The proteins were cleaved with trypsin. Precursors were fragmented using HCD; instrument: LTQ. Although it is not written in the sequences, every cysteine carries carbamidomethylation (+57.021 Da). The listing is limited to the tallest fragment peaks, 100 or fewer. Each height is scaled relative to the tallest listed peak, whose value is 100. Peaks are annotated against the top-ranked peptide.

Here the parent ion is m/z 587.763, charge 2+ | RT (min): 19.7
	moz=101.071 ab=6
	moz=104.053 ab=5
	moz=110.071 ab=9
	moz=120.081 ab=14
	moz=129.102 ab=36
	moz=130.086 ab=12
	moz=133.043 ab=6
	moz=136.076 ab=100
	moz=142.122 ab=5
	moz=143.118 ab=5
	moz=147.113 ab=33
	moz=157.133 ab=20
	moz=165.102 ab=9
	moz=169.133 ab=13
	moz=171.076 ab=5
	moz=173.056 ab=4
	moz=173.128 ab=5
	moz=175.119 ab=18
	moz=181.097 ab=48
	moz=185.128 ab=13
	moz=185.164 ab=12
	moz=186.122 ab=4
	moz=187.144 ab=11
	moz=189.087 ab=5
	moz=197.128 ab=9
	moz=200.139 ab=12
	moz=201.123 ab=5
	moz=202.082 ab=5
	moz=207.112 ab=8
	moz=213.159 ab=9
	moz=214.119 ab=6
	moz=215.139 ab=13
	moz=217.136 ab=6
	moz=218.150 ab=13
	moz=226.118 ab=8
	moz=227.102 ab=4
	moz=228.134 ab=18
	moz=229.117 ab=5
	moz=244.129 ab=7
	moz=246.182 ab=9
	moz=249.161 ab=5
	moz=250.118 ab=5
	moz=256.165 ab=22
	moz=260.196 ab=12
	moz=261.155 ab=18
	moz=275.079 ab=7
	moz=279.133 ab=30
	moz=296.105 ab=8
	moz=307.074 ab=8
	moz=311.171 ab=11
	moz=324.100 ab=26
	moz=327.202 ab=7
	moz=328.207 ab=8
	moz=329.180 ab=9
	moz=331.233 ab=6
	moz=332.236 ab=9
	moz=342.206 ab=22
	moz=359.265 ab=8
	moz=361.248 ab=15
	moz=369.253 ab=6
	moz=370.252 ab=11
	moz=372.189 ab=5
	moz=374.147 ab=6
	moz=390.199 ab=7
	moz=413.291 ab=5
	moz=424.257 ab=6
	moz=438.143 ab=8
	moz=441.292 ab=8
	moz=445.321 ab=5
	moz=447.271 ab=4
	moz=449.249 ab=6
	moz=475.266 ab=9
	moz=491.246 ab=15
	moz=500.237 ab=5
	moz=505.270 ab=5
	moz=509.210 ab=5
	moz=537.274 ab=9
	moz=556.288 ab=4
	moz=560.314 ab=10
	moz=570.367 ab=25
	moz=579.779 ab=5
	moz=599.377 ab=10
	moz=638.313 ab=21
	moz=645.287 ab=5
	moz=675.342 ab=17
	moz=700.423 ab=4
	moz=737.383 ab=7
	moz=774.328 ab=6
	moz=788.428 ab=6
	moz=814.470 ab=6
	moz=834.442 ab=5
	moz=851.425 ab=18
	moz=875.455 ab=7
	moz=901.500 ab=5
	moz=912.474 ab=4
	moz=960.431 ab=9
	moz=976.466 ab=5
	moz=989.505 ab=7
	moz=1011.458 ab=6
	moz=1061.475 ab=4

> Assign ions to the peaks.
{"147.113": "y1+ +K", "261.155": "y2+ +N", "390.199": "y3+ +E", "491.246": "y4+ +T", "638.313": "y5+ +F", "737.383": "y6+ +V", "851.425": "y7+ +N", "1011.458": "y8+ +C", "324.100": "b2+ +YC", "438.143": "b3+ +N", "129.102": "y1-H2O+", "130.086": "y1-NH3+", "244.129": "y2-NH3+", "372.189": "y3-H2O+", "296.105": "a2+", "374.147": "internal-CNV", "120.081": "immonium F", "133.043": "immonium C(cam)", "136.076": "immonium Y"}

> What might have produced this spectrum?
YCNVFTENK
Confidence: confident, 99%
Close rivals: none